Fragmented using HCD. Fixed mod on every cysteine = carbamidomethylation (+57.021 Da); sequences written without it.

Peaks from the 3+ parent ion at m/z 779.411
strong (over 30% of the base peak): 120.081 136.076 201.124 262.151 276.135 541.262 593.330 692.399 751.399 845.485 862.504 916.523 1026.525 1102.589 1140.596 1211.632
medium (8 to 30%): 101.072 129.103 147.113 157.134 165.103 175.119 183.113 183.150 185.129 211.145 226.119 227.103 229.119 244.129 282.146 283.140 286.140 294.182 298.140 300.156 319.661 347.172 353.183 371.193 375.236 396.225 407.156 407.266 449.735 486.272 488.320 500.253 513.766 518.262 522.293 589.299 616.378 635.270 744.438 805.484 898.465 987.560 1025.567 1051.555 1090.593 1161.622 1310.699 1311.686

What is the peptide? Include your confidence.
KDPEAPIFQVADYGIVADLFK
How sure: almost certain
Not ruled out: none in contention

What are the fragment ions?
101.072	immonium Q
120.081	immonium F
129.103	y_1-H2O
136.076	immonium Y
147.113	y_1
183.150	internal-PI-CO
201.124	internal-DL-CO
211.145	internal-PI
226.119	b_2-H2O
227.103	b_2-NH3
229.119	internal-DL
244.129	b_2
276.135	internal-FQ
286.140	internal-VAD
294.182	y_2
298.140	internal-PEA
300.156	internal-ADL
319.661	b_6^2
407.156	internal-ADYG
407.266	y_3
449.735	b_8^2
486.272	internal-PIFQ
513.766	b_9^2
522.293	y_4
541.262	b_5
593.330	y_5
692.399	y_6
751.399	b_7
805.484	y_7
845.485	y_8-NH3
862.504	y_8
898.465	b_8
1025.567	y_9
1026.525	b_9
1140.596	y_10
1211.632	y_11
1310.699	y_12

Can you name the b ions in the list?
b2, b5, b6, b7, b8 and b9.

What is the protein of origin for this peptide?
Electron transfer flavoprotein subunit alpha, mitochondrial (ETFA, P13804), residues 301 to 321.